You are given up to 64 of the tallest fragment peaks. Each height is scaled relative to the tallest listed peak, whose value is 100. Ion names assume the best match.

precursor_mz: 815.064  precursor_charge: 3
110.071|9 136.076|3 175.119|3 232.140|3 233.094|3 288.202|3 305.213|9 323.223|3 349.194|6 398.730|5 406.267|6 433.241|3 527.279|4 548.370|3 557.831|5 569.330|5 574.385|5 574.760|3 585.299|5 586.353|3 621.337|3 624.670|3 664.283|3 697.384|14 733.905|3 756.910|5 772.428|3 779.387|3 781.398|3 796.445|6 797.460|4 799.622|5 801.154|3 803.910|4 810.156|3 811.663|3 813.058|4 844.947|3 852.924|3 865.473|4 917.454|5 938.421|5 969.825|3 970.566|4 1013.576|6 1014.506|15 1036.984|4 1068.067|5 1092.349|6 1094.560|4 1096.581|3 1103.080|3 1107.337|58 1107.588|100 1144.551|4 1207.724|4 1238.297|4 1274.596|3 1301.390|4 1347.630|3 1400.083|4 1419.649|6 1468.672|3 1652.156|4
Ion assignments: 136.076 (immonium Y); 175.119 (y1); 288.202 (y2); 305.213 (intact tag); 406.267 (b1); 569.330 (b2); 697.384 (b3); 796.445 (b4); 917.454 (y7); 1014.506 (y8); 1274.596 (y10)
Leading candidate: [+304.2071]-TYQVC[+57.0215]NVMEPSQNNWLR (90%)
Modified residues: a TMTpro tag on the N-terminus and carbamidomethylation on C5 | Chemical formula: C99[13C]7H164N28[15N]2O32S2 | Theoretical neutral mass: 2442.1745 Da | Backbone bonds with an ion: 9 of 16 | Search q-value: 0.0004 | Order not fixed by the main ion series: C5-V7, M8-E9, S11-W15

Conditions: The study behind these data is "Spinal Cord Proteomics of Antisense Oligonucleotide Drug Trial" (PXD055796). In terms of species, the sample is from Homo sapiens. The sample: run type: fraction series; material: spinal cord tissue; extract: high-pH reversed-phase peptide fraction; fraction: 86. Protease for the digest: trypsin. Instrument: Orbitrap Astral, HCD.